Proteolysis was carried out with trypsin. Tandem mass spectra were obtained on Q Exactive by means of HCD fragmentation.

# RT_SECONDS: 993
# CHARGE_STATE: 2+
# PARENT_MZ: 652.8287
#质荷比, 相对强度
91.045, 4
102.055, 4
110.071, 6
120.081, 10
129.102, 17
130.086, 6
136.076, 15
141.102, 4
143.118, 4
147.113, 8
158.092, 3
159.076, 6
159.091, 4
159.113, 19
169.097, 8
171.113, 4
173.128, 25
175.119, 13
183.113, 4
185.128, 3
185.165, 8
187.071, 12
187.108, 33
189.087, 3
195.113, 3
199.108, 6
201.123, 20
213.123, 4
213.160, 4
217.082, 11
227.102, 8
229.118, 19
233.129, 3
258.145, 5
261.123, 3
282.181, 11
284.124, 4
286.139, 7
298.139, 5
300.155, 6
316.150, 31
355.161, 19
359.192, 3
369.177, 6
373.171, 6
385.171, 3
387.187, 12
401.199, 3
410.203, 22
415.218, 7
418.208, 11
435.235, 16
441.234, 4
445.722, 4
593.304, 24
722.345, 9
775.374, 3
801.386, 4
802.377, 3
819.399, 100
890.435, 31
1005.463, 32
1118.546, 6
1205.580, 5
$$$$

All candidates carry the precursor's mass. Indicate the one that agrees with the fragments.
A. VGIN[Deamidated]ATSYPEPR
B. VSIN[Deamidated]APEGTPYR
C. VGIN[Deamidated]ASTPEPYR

(B)
b and y ions matched to peaks: 2 for A, 13 for B and 3 for C.

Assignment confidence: 99%
Explained peaks:
- 102.055: E immonium
- 136.076: Y immonium
- 158.092: y1-NH3
- 159.076: internal-GT
- 159.113: a2
- 169.097: b2-H2O
- 171.113: internal-TP-CO
- 173.128: internal-SI-CO
- 175.119: y1
- 183.113: internal-SI-H2O
- 187.071: internal-N[Deamidated]A
- 187.108: b2
- 199.108: internal-TP
- 201.123: internal-SI
- 227.102: internal-PE
- 229.118: internal-IN[Deamidated]
- 233.129: internal-PY-CO
- 261.123: internal-PY
- 282.181: b3-H2O
- 284.124: internal-N[Deamidated]AP
- 298.139: internal-APE
- 300.155: internal-IN[Deamidated]A
- 316.150: internal-SIN[Deamidated]
- 355.161: internal-APEG
- 385.171: internal-PEGT
- 387.187: internal-SIN[Deamidated]A
- 401.199: y7-H2O 2+
- 410.203: y7 2+
- 415.218: b4
- 418.208: y3-NH3
- 435.235: y3
- 445.722: y8 2+
- 593.304: y5
- 722.345: y6
- 801.386: y7-H2O
- 802.377: y7-NH3
- 819.399: y7
- 890.435: y8
- 1005.463: y9
- 1118.546: y10
- 1205.580: y11